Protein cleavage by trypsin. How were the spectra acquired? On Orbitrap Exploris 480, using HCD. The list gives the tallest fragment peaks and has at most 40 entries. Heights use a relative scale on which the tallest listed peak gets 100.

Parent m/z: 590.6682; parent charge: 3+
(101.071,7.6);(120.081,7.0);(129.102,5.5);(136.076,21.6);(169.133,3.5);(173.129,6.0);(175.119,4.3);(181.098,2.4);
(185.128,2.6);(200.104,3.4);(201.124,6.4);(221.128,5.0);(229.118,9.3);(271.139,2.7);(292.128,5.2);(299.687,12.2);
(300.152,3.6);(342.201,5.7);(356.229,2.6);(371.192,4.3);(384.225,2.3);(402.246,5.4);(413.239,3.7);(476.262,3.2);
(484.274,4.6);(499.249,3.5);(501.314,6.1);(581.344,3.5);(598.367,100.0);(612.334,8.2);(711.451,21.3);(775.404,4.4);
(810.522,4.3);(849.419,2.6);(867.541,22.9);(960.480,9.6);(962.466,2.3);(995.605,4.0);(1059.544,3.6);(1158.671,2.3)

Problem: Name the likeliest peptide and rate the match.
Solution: LDIAAQYQGVIPVNIR
How sure: 0.99

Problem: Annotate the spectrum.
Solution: 598.37 y5; 867.54 y8; 136.08 Imm-Y; 711.45 y6; 299.69 y5^2+; 960.48 b9; 229.12 b2; 612.33 b6; 101.07 Imm-Q; 201.12 a2; 501.31 y4; 342.20 b3; 402.25 y3; 292.13 int. QY; 484.27 b5; 775.40 b7; 810.52 y7; 371.19 int. DIAA; 175.12 y1; 995.61 y9; 413.24 b4; 1059.54 b10; 581.34 y5-NH3; 200.10 int. AQ; 271.14 int. AAQ; 185.13 int. IA; 356.23 y6^2+; 384.23 int. IAAQ; 1158.67 y10

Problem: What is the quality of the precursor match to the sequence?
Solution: The theoretical value, m/z 590.6685, yields a relative error of -0.5 ppm.

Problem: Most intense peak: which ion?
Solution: You are looking at y5 at m/z 598.367, which corresponds to the last 5 residues (PVNIR), charge 1+.

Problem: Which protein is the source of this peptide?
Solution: Sorbitol dehydrogenase, determined experimentally to be required for growth on sorbitol (sorD, Q1M604, Rhizobium johnstonii), residues 206 to 221 (not unique: other genes encoding it, 14).

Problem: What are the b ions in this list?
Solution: b2, b3, b4, b5, b6, b7, b9 and b10.